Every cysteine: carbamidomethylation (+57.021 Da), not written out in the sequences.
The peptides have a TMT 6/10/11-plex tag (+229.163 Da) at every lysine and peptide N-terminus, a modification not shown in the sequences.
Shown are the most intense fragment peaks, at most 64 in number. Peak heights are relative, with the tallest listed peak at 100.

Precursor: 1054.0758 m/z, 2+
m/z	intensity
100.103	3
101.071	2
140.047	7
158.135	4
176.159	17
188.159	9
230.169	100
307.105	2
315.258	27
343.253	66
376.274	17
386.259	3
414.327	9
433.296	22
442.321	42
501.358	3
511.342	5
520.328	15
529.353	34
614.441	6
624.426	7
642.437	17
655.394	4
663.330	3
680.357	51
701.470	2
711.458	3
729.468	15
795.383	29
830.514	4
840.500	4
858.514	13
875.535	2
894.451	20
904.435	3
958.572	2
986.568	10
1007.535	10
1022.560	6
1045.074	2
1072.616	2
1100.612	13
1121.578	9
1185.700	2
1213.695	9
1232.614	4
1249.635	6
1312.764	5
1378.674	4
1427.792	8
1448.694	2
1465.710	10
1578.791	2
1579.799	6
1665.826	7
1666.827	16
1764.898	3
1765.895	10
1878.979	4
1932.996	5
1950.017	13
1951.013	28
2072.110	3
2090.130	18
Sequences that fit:
#1 LVSLSEQNLVDCSGK, probability 99%
PTMs: only the fixed ones | Calculated monoisotopic mass: 2106.1397 Da | Error: -1.2 ppm | Share of listed intensity explained: 79% | Bond coverage: 14 of 14 | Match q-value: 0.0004 | From protein: Cathepsin L (NEMVEDRAFT_v1g181181, A7RRL9) | Stretches of unproven order: none
Assigned peaks:
100.103	3	none
101.071	2	imm(Q)
140.047	7	none
158.135	4	none
176.159	17	none
188.159	9	none
230.169	100	intact tag
307.105	2	none
315.258	27	a(1)
343.253	66	b(1)
376.274	17	y(1)
386.259	3	none
414.327	9	a(2)
433.296	22	y(2)
442.321	42	b(2)
501.358	3	a(3)
511.342	5	b(3)-H2O
520.328	15	y(3)
529.353	34	b(3)
614.441	6	a(4)
624.426	7	b(4)-H2O
642.437	17	b(4)
655.394	4	none
663.330	3	y(4)-NH3
680.357	51	y(4)
701.470	2	a(5)
711.458	3	b(5)-H2O
729.468	15	b(5)
795.383	29	y(5)
830.514	4	a(6)
840.500	4	b(6)-H2O
858.514	13	b(6)
875.535	2	none
894.451	20	y(6)
904.435	3	none
958.572	2	a(7)
986.568	10	b(7)
1007.535	10	y(7)
1022.560	6	none
1045.074	2	prec-H2O^2+
1072.616	2	a(8)
1100.612	13	b(8)
1121.578	9	y(8)
1185.700	2	a(9)
1213.695	9	b(9)
1232.614	4	y(9)-NH3
1249.635	6	y(9)
1312.764	5	b(10)
1378.674	4	y(10)
1427.792	8	b(11)
1448.694	2	y(11)-NH3
1465.710	10	y(11)
1578.791	2	y(12)
1579.799	6	none
1665.826	7	y(13)
1666.827	16	none
1764.898	3	y(14)
1765.895	10	none
1878.979	4	none
1932.996	5	none
1950.017	13	none
1951.013	28	none
2072.110	3	none
2090.130	18	none

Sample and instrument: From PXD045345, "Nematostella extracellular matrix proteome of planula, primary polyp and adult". Species sampled: Nematostella vectensis. The sample: material: decellularized mesoglea (extracellular matrix). Digestion protease: trypsin. Acquisition instrument: Q Exactive.